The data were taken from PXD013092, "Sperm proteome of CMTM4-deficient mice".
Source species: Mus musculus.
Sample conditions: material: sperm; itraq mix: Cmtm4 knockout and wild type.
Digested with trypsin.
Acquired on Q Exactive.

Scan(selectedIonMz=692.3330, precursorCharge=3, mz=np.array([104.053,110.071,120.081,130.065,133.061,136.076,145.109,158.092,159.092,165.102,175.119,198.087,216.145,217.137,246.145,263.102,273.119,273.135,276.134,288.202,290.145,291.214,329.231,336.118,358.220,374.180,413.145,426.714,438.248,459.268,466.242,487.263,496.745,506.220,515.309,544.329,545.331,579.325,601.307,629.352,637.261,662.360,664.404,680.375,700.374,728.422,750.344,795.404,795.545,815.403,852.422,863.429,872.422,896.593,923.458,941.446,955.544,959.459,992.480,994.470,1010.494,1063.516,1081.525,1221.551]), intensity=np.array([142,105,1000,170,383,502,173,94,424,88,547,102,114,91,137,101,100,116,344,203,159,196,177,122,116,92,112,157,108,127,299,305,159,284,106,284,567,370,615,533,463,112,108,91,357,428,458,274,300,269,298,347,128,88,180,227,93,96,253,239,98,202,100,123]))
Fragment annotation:
m/z 120.081: immonium F
m/z 175.119: y(1)
m/z 637.261: y(5)
m/z 750.344: y(6)
m/z 579.325: b(4)
m/z 863.429: y(7)
m/z 466.242: b(3)
m/z 852.422: b(7)
m/z 506.220: y(4)
m/z 795.404: b(6)
m/z 992.480: b(9)-18
m/z 994.470: y(8)
m/z 1063.516: b(10)-18
m/z 923.458: b(8)
m/z 145.109: cleaved tag
m/z 290.145: y(2)
m/z 104.053: immonium M
m/z 662.360: b(5)-18
m/z 438.248: a(3)
m/z 1081.525: b(10)
m/z 273.119: y(2)-17
m/z 1010.494: b(9)
m/z 158.092: y(1)-17
m/z 680.375: b(5)
Sequence: (itraq4)-SSFLTDGASAMLIMSEDR, probability 0.99
Mods: an iTRAQ 4-plex tag on the N-terminus
Elemental formula: C84[13C]3H143N22[15N]O31S2
Calculated monoisotopic mass: 2073.9833 Da
Cleavages seen: 14 of 17
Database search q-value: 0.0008
Species: Mus musculus
Neutral mass: 2073.977 Da
Cleavage: one end was not made by the enzyme